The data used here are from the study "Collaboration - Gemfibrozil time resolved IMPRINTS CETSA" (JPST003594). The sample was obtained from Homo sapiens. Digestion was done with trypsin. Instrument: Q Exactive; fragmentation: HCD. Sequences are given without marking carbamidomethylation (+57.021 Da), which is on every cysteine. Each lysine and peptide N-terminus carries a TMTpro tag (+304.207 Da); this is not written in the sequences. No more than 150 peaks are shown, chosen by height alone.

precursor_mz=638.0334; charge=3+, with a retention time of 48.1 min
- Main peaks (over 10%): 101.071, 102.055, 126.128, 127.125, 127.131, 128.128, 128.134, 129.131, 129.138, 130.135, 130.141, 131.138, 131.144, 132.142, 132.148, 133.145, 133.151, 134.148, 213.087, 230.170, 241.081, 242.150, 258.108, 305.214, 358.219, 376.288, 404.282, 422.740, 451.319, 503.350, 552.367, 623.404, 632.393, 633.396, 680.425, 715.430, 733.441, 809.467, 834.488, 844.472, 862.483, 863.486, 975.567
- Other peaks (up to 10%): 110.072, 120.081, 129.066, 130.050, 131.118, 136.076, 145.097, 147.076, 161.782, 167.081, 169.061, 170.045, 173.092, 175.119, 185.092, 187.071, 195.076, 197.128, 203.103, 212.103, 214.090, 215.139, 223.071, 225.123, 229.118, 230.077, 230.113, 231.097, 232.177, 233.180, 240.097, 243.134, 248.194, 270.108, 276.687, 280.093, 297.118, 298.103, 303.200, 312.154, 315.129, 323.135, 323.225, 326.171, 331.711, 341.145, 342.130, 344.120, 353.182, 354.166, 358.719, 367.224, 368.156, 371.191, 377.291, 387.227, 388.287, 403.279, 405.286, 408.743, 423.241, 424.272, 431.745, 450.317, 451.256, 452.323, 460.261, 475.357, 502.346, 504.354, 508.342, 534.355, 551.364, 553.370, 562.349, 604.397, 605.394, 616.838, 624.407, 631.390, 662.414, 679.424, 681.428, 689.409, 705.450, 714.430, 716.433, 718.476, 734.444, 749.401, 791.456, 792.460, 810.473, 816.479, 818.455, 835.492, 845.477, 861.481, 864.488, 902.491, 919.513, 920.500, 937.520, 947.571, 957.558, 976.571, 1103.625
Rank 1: VVETELQEGATK
Assignment confidence: 0.99
Mods: only the fixed ones
Elemental formula: C71[13C]14H144N16[15N]4O28
Calculated mass: 1911.0810 Da
Error: -1.4 ppm
Matched intensity: 87%
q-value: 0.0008
Taxon: Homo sapiens
Neutral mass: 1911.078 Da
Interpreted peaks: 451.32 (y1), 552.37 (y2), 276.69 (y2^2), 623.40 (y3), 680.43 (y4), 809.47 (y5), 937.52 (y6), 404.28 (b1), 503.35 (b2), 632.39 (b3), 733.44 (b4), 862.48 (b5), 975.57 (b6), 1103.63 (b7), 534.36 (y2-H2O), 605.39 (y3-H2O), 303.20 (y3-H2O^2), 662.41 (y4-H2O), 331.71 (y4-H2O^2), 791.46 (y5-H2O), 919.51 (y6-H2O), 920.50 (y6-NH3), 460.26 (y6-H2O^2), 715.43 (b4-H2O), 844.47 (b5-H2O), 957.56 (b6-H2O), 376.29 (a1), 475.36 (a2), 604.40 (a3), 705.45 (a4), 834.49 (a5), 947.57 (a6), 129.07 (int(GA)), 145.10 (int(AT-CO)), 169.06 (int(EG-H2O)), 173.09 (int(AT)), 187.07 (int(EG)), 203.10 (int(ET-CO)), 212.10 (int(GAT-H2O)), 213.09 (int(ET-H2O)), 215.14 (int(EL-CO)), 225.12 (int(EL-H2O)), 229.12 (int(VE)), 230.11 (int(GAT)), 231.10 (int(ET)), 240.10 (int(QE-H2O)), 242.15 (int(LQ)), 243.13 (int(EL)), 258.11 (int(QE)), 297.12 (int(QEG-H2O)), 315.13 (int(QEG)), 353.18 (int(ELQ-H2O)), 371.19 (int(ELQ)), 101.07 (Imm-Q), 102.06 (Imm-E), 305.21 (cleaved tag), 126.13 (reporter), 127.13 (reporter), 127.13 (reporter), 128.13 (reporter), 128.13 (reporter), 129.13 (reporter), 129.14 (reporter), 130.14 (reporter), 130.14 (reporter), 131.14 (reporter), 131.14 (reporter), 132.14 (reporter), 132.15 (reporter), 133.15 (reporter), 133.15 (reporter), 134.15 (reporter), 214.09 (int(ET-H2O) isotope), 377.29 (a1 isotope), 405.29 (b1 isotope), 452.32 (y1 isotope), 504.35 (b2 isotope), 553.37 (y2 isotope), 624.41 (y3 isotope), 633.40 (b3 isotope), 681.43 (y4 isotope), 716.43 (b4-H2O isotope), 734.44 (b4 isotope), 792.46 (y5-H2O isotope), 810.47 (y5 isotope), 835.49 (a5 isotope), 845.48 (b5-H2O isotope), 863.49 (b5 isotope), 864.49 (b5 2nd isotope), 976.57 (b6 isotope)